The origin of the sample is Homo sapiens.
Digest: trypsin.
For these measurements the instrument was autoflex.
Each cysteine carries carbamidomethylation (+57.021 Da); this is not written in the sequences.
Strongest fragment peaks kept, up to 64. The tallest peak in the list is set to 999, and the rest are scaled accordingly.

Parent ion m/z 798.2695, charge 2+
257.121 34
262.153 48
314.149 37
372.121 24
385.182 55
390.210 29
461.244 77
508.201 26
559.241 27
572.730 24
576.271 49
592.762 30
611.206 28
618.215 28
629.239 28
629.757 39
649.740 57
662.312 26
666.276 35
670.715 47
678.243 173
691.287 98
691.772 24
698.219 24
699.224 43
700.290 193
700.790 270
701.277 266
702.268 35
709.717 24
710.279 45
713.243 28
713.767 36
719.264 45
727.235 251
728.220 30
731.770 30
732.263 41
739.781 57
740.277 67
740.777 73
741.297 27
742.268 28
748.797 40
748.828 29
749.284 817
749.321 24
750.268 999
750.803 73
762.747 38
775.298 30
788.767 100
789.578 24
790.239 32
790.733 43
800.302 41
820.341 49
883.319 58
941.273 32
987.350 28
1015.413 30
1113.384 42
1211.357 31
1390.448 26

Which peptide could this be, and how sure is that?
AAGGGAGS[+79.9663]S[+79.9663]EDDAQSR 99%

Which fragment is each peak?
b4 = 257.121, y2 = 262.153, b5 = 314.149, b6 = 385.182, y3 = 390.210, y4 = 461.244, y5-NH3 = 559.241, y5 = 576.271, y13-H3PO4^2 = 649.740, y14-H3PO4^2 = 678.243, y6 = 691.287, y15-H3PO4^2 = 713.767, y14^2 = 727.235, parent-H3PO4^2 = 749.284, y15^2 = 762.747, y7 = 820.341, y8 = 987.350, y10-H3PO4 = 1113.384, y10 = 1211.357

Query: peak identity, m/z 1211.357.
m/z 1211.357 is identified as y10, representing the last 10 residues (GSSEDDAQSR), charge 1+.

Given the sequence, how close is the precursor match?
Theory gives m/z 798.2722; the error is then -3.3 ppm.

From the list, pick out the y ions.
y2, y3, y4, y5, y6, y7, y8, y10, y14 and y15.

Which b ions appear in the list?
b4, b5 and b6.